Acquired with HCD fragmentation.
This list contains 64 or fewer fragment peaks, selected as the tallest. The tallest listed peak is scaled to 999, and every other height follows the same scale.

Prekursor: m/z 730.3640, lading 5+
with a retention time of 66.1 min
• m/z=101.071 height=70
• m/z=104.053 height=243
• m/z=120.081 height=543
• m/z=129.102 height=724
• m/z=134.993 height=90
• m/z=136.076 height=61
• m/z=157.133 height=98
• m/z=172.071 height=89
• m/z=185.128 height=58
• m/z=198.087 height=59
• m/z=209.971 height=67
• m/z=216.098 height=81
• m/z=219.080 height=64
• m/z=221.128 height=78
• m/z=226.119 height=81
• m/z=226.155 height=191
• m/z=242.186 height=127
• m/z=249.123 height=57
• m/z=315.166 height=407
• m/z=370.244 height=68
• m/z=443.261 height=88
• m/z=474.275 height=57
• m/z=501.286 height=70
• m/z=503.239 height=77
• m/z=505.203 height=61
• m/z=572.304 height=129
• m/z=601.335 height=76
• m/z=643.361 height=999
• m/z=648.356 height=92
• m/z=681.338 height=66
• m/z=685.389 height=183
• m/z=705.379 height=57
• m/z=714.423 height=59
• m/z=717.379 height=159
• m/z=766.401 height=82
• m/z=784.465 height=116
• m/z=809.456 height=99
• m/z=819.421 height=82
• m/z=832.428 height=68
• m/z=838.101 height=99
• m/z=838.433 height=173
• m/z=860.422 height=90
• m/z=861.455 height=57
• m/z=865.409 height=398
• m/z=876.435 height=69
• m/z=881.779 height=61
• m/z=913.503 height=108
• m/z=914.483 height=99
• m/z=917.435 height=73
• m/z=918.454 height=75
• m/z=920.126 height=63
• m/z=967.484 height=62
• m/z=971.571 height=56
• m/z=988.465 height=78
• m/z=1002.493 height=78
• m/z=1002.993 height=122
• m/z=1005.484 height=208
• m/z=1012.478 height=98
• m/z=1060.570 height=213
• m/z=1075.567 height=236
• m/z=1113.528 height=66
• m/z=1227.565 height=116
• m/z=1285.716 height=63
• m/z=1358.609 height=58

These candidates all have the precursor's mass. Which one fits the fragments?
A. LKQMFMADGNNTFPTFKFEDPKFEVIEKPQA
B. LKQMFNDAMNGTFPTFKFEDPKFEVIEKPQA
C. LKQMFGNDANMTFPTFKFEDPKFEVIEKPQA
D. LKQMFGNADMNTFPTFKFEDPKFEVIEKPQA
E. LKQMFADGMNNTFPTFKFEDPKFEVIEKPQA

Answer: D, LKQMFGNADMNTFPTFKFEDPKFEVIEKPQA.

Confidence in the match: 0.99
What each peak is:
ion	m/z
y3	315.166
y4	443.261
y5	572.304
y6	685.389
y7	784.465
y8	913.503
y9	1060.570
y11	1285.716
y11²⁺	643.361
y18²⁺	1075.567
y18³⁺	717.379
y19³⁺	766.401
y21³⁺	838.101
y22³⁺	881.779
y23³⁺	920.126
b2	242.186
b3	370.244
b4	501.286
b5	648.356
b6	705.379
b7	819.421
b9	1005.484
b9²⁺	503.239
b25³⁺	988.465
internal-GN	172.071
internal-NT-H2O	198.087
internal-NT	216.098
internal-TF-CO	221.128
internal-PQ	226.119
internal-PK	226.155
internal-TF	249.123
internal-PTFK	474.275
internal-PKFEV	601.335
internal-PKFEVI	714.423
imm Q	101.071
imm M	104.053
imm F	120.081
y21³⁺ M+1	838.433